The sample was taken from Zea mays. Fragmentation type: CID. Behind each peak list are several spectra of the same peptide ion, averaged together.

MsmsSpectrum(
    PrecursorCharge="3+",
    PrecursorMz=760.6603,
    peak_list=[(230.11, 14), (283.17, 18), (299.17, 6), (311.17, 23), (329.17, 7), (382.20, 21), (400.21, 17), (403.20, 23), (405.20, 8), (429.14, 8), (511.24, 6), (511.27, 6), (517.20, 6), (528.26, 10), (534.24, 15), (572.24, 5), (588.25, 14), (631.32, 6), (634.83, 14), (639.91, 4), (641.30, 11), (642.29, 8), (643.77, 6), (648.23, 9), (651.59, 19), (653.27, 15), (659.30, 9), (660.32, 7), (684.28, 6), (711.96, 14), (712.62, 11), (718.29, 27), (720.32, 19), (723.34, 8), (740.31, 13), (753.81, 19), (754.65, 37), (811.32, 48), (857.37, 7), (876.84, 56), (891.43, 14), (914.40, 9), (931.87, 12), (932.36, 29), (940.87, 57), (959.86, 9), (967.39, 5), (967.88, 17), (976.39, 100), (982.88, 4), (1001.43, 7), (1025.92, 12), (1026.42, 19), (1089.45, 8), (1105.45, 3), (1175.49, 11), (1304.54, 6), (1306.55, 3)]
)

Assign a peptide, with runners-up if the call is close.
1) AGTVAQMDAMESSSGHWMPMR (high)

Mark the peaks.
230.11 b3; 299.17 int. VAQ; 311.17 b4-18; 329.17 b4; 382.20 b5-18; 400.21 b5; 403.20 y3; 511.24 b6-17; 528.26 b6; 534.24 y4; 588.25 y10^2; 631.32 a7; 641.30 b7-18; 642.29 b7-17; 643.77 y11-18^2; 659.30 b7; 684.28 y18^3; 718.29 y12^2; 720.32 y5; 753.81 y13^2; 754.65 p-18^3; 811.32 y14^2; 857.37 y6; 876.84 y15^2; 914.40 y7; 931.87 y16-18^2; 932.36 y16-17^2; 940.87 y16^2; 967.39 y17-18^2; 967.88 y17-17^2; 1001.43 y8; 1025.92 y18^2; 1026.42 y18^2+i; 1105.45 b11; 1175.49 y10; 1304.54 y11